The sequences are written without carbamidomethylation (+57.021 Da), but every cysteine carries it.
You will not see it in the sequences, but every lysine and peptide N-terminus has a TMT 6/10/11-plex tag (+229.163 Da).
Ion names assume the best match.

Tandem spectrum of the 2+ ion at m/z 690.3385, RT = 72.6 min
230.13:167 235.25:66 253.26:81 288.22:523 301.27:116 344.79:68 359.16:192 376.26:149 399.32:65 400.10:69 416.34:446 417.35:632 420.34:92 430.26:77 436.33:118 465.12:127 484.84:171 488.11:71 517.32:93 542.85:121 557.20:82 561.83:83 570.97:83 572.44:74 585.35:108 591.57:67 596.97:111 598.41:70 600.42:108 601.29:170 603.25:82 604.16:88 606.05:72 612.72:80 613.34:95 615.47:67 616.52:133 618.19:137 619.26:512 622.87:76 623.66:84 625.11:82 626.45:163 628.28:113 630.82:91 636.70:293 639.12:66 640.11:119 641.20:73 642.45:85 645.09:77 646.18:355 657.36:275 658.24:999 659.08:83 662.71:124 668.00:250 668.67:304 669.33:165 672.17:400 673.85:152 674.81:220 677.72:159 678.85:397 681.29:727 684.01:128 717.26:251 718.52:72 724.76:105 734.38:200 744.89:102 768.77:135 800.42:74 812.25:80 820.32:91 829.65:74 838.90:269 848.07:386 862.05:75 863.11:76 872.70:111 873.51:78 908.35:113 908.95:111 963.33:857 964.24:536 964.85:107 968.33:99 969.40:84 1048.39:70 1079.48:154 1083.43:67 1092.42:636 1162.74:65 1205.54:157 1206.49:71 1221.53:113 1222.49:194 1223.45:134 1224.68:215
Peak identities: 963.33 is b7; 681.29 is precursor-18(2+); 1092.42 is b8; 417.35 is y3; 288.22 is y2; 416.34 is b2; 646.18 is b4; 717.26 is b5; 734.38 is y6; 1205.54 is b9; 1079.48 is y9; 618.19 is a4; 301.27 is b1; 628.28 is b4-18; 517.32 is b3; 645.09 is y5-18; 1206.49 is b9 13C; 400.10 is y3-17
Best match: ADTEAMDELR [0.99]
Elemental formula: C53[13C]4H95N14[15N]O22S
Theoretical neutral mass: 1378.6601 Da
Bond coverage: 8 of 9
Protein match: Primary ciliary dyskinesia protein 1 (PAPYR_4220, A0ABQ8UKS9)
Protein's organism: Paratrimastix pyriformis
Observed mass: 1378.662 Da
Stretches of unproven order: M6-D7

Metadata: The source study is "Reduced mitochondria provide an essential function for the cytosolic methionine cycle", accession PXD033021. The sample material stems from Paratrimastix pyriformis. Recorded for this sample: material: cells; tmt channels: differential centrifugation subcellular fractions (LOPIT). Peptides were generated by digestion with trypsin. The peptide ions were fragmented by CID; the mass spectrometer was Orbitrap Fusion. Fragment m/z values are accurate only to about 0.5.